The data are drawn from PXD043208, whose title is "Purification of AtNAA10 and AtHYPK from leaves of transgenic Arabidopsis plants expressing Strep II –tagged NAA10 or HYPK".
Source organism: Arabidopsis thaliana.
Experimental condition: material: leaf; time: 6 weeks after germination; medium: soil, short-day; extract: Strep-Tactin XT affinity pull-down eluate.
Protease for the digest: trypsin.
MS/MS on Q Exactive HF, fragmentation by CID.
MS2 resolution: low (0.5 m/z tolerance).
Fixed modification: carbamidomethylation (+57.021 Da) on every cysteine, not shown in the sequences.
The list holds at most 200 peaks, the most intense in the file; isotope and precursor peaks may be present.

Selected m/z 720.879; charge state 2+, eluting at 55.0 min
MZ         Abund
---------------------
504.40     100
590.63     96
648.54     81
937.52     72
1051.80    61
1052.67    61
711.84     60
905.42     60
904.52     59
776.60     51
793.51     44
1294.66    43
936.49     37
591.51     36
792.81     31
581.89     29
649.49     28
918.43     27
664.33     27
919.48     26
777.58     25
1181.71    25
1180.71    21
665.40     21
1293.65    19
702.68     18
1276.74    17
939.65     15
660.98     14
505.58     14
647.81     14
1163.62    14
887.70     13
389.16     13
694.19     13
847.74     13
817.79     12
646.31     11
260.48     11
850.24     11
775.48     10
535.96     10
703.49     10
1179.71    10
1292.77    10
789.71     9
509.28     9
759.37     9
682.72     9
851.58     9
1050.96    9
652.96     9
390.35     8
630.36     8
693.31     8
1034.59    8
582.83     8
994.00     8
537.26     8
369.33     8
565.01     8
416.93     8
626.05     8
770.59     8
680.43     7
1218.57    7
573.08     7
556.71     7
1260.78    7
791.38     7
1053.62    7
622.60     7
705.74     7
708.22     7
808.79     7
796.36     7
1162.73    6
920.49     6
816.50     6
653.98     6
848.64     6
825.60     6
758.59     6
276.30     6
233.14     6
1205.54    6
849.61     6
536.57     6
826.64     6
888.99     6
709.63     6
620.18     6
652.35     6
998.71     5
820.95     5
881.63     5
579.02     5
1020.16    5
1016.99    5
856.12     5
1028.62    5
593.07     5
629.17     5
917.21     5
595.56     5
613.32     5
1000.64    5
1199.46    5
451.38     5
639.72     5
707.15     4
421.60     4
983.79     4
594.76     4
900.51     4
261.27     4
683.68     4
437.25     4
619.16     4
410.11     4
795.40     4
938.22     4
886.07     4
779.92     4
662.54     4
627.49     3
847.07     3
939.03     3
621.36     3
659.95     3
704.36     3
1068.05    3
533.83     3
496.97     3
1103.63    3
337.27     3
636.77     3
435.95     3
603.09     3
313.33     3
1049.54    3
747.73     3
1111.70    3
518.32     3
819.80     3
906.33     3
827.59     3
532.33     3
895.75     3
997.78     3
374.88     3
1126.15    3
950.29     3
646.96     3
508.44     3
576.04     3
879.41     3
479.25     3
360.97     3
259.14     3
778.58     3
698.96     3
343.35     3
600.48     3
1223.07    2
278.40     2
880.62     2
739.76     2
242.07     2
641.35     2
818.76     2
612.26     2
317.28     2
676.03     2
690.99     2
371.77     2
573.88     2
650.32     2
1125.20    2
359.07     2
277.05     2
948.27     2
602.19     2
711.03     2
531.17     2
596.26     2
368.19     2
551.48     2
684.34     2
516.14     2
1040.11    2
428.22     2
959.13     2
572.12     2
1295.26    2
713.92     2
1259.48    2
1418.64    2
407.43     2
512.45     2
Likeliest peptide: FRISSGSGIM(ox)ELK - very strong, 98%
Modifications: oxidation on M10 | Monoisotopic mass: 1439.7443 Da | Intensity explained: 29% | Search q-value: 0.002 | From protein: Protein NLP7 (NLP7, Q84TH9) | Protein positions: 877-889 | Organism: Arabidopsis thaliana | Precursor neutral mass: 1439.743 Da
Identified fragments:
mz,ion
504.40,b4+
648.54,b6+
937.52,y9+
711.84,precursor-H2O++
905.42,b9+
793.51,y7+
1294.66,b12+
1181.71,b11+
1293.65,y12+
1276.74,b12-H2O+ or y12-NH3+
505.58,b4+ M+1
1163.62,b11-H2O+
887.70,b9-H2O+
260.48,y2+
775.48,b8-NH3+ or y7-H2O+
630.36,b6-H2O+
1034.59,b10-H2O+
276.30,a2+
906.33,b9+ M+1